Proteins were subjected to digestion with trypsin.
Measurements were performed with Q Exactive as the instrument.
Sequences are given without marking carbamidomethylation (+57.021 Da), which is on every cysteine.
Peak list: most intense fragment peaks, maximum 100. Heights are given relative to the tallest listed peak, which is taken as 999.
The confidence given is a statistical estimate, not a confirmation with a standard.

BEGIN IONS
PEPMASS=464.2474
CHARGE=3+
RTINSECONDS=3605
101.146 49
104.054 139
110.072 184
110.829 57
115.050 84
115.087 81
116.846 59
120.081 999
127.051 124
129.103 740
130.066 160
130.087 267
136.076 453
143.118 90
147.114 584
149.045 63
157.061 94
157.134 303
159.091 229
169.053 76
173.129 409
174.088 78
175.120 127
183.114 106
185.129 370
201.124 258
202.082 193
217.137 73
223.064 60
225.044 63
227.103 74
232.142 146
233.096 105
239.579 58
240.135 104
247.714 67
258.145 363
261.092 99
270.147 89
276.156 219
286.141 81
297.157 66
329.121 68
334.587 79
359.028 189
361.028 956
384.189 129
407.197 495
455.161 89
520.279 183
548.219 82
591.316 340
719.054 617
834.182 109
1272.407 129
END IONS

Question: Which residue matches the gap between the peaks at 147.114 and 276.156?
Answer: A residue mass of 129.043, that of glutamate (E), matches the observed gap of 129.042.

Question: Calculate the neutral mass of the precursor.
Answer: Multiplying (m/z − 1.00728) by 3 gives a neutral mass of 1389.720 Da.

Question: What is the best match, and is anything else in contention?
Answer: NSLSLDGIAIMEK
How sure: almost certain, 99%
Alternatives: none

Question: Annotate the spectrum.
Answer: 147.11 (y1), 276.16 (y2), 407.20 (y3), 520.28 (y4), 591.32 (y5), 202.08 (b2), 129.10 (y1-H2O), 130.09 (y1-NH3), 258.15 (y2-H2O), 130.07 (y2-NH3++), 297.16 (b3-H2O), 384.19 (b4-H2O), 174.09 (a2), 286.14 (internal LDG), 104.05 (imm. M)